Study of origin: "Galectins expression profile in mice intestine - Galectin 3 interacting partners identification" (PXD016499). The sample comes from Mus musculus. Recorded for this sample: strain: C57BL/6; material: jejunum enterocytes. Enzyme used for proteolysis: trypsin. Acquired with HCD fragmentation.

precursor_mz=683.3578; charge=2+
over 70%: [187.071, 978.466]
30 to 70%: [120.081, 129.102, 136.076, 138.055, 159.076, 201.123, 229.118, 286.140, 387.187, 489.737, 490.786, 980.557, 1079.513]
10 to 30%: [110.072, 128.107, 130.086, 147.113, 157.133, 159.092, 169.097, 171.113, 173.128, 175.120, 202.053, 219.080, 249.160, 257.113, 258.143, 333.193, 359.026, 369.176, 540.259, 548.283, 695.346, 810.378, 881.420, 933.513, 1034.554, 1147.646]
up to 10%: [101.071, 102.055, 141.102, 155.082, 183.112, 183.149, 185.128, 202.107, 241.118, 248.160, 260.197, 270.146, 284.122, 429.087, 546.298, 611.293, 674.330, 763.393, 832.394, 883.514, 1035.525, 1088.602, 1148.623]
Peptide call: AM(ox)LTAVDWTLTK
How sure: very likely
Precursor mass error: +0.0 ppm; Intensity explained: 14%; Bond coverage: 6 of 11; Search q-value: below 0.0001; Precursor neutral mass: 1364.701 Da; Order taken from the database: A1-M2, A5-V6, D7-L10
Peak identities:
y1-H2O: 129.102
y1-NH3: 130.086
y1: 147.113
b2-CH4SO: 155.082
imm. W: 159.092
b2: 219.080
y2: 248.160
y6: 763.393
y8: 933.513
y9: 1034.554
y10: 1147.646